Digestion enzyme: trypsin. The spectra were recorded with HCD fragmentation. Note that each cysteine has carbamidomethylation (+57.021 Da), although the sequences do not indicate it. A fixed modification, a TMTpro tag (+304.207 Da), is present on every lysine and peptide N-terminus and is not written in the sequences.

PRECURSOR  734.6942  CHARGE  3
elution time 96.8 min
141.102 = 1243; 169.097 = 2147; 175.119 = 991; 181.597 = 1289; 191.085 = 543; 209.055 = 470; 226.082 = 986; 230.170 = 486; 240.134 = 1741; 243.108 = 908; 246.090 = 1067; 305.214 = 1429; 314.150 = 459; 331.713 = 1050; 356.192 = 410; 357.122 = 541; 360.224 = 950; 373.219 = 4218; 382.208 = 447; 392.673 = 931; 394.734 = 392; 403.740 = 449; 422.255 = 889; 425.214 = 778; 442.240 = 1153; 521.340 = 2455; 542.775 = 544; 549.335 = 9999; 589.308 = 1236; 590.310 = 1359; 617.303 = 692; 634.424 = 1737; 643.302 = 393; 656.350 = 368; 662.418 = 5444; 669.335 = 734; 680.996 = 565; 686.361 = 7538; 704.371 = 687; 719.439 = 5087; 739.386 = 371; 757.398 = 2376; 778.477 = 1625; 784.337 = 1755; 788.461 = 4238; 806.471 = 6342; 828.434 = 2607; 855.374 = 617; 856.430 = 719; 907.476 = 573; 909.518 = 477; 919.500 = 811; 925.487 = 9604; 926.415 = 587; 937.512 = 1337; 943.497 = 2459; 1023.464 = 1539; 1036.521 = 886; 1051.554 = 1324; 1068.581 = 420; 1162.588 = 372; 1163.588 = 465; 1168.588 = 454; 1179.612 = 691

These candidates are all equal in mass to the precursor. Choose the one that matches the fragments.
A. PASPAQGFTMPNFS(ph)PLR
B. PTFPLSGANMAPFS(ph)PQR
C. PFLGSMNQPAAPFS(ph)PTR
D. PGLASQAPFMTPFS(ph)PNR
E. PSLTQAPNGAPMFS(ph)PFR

C.

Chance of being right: 99%
Assigned peaks:
175.119  y1
373.219  y3
784.337  y6
392.673  y6 2+
855.374  y7
926.415  y8
1023.464  y9
549.335  b2
662.418  b3
719.439  b4
806.471  b5
937.512  b6
1051.554  b7
1179.612  b8
356.192  y3-NH3
442.240  y4-H3PO4
589.308  y5-H3PO4
686.361  y6-H3PO4
757.398  y7-H3PO4
828.434  y8-H3PO4
925.487  y9-H3PO4
788.461  b5-H2O
919.500  b6-H2O
1162.588  b8-NH3
521.340  a2
634.424  a3
778.477  a5
909.518  a6
141.102  internal PA-CO
169.097  internal PA
240.134  internal PAA
243.108  internal NQ
246.090  internal MN
305.214  cleaved tag
1163.588  b8-NH3 M+1